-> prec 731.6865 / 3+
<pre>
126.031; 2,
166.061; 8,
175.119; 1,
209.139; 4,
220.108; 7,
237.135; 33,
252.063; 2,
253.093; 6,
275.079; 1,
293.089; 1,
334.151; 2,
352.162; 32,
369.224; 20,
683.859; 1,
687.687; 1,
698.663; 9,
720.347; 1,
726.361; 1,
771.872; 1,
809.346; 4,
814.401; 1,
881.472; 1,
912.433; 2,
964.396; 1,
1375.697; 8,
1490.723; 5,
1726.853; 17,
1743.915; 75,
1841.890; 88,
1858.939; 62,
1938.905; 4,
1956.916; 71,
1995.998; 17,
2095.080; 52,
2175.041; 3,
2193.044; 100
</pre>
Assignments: 175.119 is y1 | 369.224 is y3 | 771.872 is y14++ | 1841.890 is y17 | 1956.916 is y18 | 698.663 is y19+++ | 237.135 is b2 | 352.162 is b3 | 1743.915 is y17-H3PO4 | 1858.939 is y18-H3PO4 | 1938.905 is y18-H2O | 1995.998 is y19-H3PO4 | 334.151 is b3-H2O | 1726.853 is b17-H3PO4 | 209.139 is a2 | 2193.044 is p | 253.093 is int. HD
Possible peptides:
* VHDPTTTSRPVSGPPQS[Phospho]PPR: 0.70
* VHDPTTTSRPVS[Phospho]GPPQSPPR: 0.20
* other: 0.10
Protein: Msx2-interacting protein (A0A913YPX2); Protein positions: 93-112; Measured neutral mass: 2192.038 Da

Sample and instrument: Sample species: Exaiptasia diaphana. Conditions of this sample: material: whole anemones; extract: TiO2 phosphopeptide enrichment after high pH fractionation. Digestion: trypsin. These are deconvoluted peaks, so an ion of higher charge, the precursor included, can appear at its 1+ m/z.